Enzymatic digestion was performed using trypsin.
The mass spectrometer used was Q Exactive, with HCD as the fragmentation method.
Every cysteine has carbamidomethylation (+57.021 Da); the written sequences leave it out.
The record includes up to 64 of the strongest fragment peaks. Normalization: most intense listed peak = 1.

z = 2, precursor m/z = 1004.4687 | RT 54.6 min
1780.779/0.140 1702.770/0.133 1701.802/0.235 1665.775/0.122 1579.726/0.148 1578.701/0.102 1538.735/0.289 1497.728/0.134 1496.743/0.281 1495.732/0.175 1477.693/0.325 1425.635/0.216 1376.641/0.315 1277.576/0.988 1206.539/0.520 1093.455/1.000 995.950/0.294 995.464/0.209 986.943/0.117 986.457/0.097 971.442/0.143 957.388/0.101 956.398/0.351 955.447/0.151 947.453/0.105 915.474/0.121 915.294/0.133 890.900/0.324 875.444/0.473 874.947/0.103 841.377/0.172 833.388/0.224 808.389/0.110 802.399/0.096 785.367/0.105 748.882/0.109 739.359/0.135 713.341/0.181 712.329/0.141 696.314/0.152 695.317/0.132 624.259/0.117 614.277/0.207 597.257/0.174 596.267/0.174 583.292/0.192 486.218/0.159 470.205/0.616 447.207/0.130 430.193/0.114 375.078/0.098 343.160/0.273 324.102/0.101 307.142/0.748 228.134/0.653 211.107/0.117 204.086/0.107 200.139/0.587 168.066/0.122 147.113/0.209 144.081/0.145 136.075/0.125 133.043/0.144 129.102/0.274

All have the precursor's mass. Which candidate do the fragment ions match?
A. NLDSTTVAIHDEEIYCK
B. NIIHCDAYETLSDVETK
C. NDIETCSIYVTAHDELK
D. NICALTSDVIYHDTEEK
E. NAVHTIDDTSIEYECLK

Option A: NLDSTTVAIHDEEIYCK. b and y ions matched in the spectrum: 26 for A, 5 for B, 5 for C, 5 for D and 4 for E.

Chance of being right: 99%
Peak annotations:
147.113 y1
307.142 y2
470.205 y3
583.292 y4
712.329 y5
841.377 y6
956.398 y7
1093.455 y8
1206.539 y9
1277.576 y10
1376.641 y11
1477.693 y12
739.359 y12++
1665.775 y14
833.388 y14++
1780.779 y15
890.900 y15++
947.453 y16++
228.134 b2
343.160 b3
430.193 b4
802.399 b8
915.474 b9
1425.635 b13
1538.735 b14
1701.802 b15
129.102 y1-H2O
211.107 b2-NH3
614.277 b6-H2O
785.367 b8-NH3
200.139 a2
995.464 precursor-H2O++
995.950 precursor-NH3++
324.102 int. YC
133.043 immonium C(cam)
136.075 immonium Y